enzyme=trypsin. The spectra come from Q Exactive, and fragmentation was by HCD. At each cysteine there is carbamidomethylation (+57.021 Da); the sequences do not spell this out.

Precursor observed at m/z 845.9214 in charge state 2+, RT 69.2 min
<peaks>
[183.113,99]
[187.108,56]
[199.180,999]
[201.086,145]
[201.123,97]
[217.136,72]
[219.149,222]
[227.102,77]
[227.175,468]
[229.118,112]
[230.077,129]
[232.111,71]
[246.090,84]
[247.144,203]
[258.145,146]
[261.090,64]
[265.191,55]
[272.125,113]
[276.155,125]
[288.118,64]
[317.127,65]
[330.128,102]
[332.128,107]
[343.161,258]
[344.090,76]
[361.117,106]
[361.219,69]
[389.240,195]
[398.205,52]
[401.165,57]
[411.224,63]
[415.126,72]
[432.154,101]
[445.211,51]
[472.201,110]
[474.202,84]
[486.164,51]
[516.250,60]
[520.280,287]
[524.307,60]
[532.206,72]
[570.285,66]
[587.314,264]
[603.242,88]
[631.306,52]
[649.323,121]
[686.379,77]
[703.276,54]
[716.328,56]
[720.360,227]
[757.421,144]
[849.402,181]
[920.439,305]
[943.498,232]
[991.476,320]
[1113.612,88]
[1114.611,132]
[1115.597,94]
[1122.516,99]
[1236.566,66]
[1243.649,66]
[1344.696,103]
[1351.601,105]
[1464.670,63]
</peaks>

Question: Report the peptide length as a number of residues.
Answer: The peptide has 15 residues.

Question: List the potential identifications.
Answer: LILDNMAAEAEMLEK
Confidence: firm

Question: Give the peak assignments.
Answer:
199.180,a2
201.086,internal AE
201.123,internal LD-CO
227.175,b2
229.118,internal LD
230.077,internal DN
246.090,internal NM
258.145,y2-H2O
261.090,internal EM
272.125,internal AAE
276.155,y2
317.127,internal NMA
330.128,internal EAE
332.128,internal AEM
343.161,internal LDN
361.117,internal DNM
389.240,y3
401.165,internal AEAE
432.154,internal DNMA
445.211,internal AEML
474.202,internal LDNM
520.280,y4
631.306,y5-H2O
649.323,y5
720.360,y6
849.402,y7
920.439,y8
991.476,y9
1122.516,y10
1236.566,y11
1464.670,y13

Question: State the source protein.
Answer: Dynein regulatory complex subunit 2 (LMXM_28_0050, E9AZG6), residues 174 to 188.